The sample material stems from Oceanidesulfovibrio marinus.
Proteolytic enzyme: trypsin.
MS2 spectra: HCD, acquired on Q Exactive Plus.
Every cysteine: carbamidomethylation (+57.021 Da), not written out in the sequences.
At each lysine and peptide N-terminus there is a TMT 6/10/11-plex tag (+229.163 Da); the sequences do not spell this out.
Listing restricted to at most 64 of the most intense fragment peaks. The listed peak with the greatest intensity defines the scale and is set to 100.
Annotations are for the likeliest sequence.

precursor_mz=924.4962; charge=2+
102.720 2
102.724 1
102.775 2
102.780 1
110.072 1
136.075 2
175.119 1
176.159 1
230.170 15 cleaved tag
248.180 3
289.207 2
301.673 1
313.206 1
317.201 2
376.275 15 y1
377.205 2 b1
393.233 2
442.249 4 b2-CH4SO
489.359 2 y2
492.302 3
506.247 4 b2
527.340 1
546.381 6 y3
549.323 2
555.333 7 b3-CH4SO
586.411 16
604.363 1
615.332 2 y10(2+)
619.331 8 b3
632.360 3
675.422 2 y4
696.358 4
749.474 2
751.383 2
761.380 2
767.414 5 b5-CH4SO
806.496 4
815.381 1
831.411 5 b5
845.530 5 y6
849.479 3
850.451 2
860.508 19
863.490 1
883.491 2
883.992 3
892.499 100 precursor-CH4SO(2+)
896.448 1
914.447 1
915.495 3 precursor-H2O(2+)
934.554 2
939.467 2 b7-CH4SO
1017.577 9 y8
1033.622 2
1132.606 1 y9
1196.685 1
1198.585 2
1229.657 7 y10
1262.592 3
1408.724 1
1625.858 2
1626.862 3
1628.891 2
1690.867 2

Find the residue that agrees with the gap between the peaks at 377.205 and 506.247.
gap=129.042; residue=glutamate (E); residue mass=129.043

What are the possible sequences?
M(ox)ELPN(deam)GDAVEGIK (99%)

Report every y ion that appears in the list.
y1, y2, y3, y4, y6, y8, y9 and y10.

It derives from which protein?
SH3 domain-containing protein (DQK91_01795, A0A6P1ZQ38), residues 110 to 122.

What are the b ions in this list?
b1, b2, b3 and b5.

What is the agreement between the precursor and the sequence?
Since the calculated m/z is 924.4949, the error works out to +1.4 ppm.